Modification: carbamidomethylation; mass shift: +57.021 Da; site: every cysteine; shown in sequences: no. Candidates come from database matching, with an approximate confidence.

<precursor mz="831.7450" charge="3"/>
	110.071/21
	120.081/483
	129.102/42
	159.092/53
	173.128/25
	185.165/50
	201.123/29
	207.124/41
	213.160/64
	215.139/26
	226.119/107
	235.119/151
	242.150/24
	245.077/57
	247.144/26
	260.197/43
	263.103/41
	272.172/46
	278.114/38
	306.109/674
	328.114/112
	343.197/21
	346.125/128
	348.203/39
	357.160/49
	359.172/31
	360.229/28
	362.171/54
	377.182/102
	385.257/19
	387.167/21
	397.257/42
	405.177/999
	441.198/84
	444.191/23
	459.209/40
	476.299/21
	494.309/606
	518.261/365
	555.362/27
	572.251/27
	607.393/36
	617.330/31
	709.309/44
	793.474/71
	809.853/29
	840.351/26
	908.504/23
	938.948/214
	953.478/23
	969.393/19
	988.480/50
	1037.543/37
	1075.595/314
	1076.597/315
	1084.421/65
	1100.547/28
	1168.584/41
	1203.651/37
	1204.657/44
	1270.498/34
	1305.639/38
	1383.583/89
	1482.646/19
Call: (carb)-DFVLVPQMSQHMEDWIPHLK
Match confidence: 99%
PTMs: carbamylation on the N-terminus | Precursor mass error: +6.1 ppm | Share of listed intensity explained: 73% | Backbone bonds with an ion: 13 of 19 | Protein match: Bifunctional epoxide hydrolase 2 (EPHX2, P34913) | Position in protein: 496-515 | Taxon: Homo sapiens | Neutral mass: 2492.213 Da | Order taken from the database: D1-F2, P6-Q10, L19-K20
Peak identities:
	110.071/21 <H immonium>
	120.081/483 <F immonium>
	129.102/42 <y1-H2O>
	159.092/53 <W immonium>
	173.128/25 <?>
	185.165/50 <internal-VL-CO>
	201.123/29 <?>
	207.124/41 <internal-PH-CO>
	213.160/64 <internal-VL>
	215.139/26 <?>
	226.119/107 <internal-PQ>
	235.119/151 <internal-PH>
	242.150/24 <?>
	245.077/57 <internal-ED>
	247.144/26 <internal-FV>
	260.197/43 <y2>
	263.103/41 <?>
	272.172/46 <?>
	278.114/38 <a2>
	306.109/674 <b2>
	328.114/112 <?>
	343.197/21 <?>
	346.125/128 <?>
	348.203/39 <internal-IPH>
	357.160/49 <internal-PQM>
	359.172/31 <?>
	360.229/28 <internal-FVL>
	362.171/54 <?>
	377.182/102 <a3>
	385.257/19 <?>
	387.167/21 <b3-H2O>
	397.257/42 <y3>
	405.177/999 <b3>
	441.198/84 <?>
	444.191/23 <internal-PQMS>
	459.209/40 <?>
	476.299/21 <y4-H2O>
	494.309/606 <y4>
	518.261/365 <b4>
	555.362/27 <?>
	572.251/27 <internal-PQMSQ>
	607.393/36 <y5>
	617.330/31 <b5>
	709.309/44 <internal-PQMSQH>
	793.474/71 <y6>
	809.853/29 <?>
	840.351/26 <?>
	908.504/23 <y7>
	938.948/214 <y15^2>
	953.478/23 <?>
	969.393/19 <?>
	988.480/50 <y16^2>
	1037.543/37 <y8>
	1075.595/314 <?>
	1076.597/315 <?>
	1084.421/65 <?>
	1100.547/28 <?>
	1168.584/41 <y9>
	1203.651/37 <?>
	1204.657/44 <?>
	1270.498/34 <?>
	1305.639/38 <y10>
	1383.583/89 <?>
	1482.646/19 <?>

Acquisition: The sample analysed here came from Homo sapiens. Experimental condition: clinical group: histologically normal; time: adult; material: CD4+ T cells; extract: basic reversed-phase peptide fractionation; method: basic reversed-phase fractionation, LTQ Orbitrap Velos; fraction: 01. Proteolysis was carried out with trypsin. Fragmentation mode: HCD.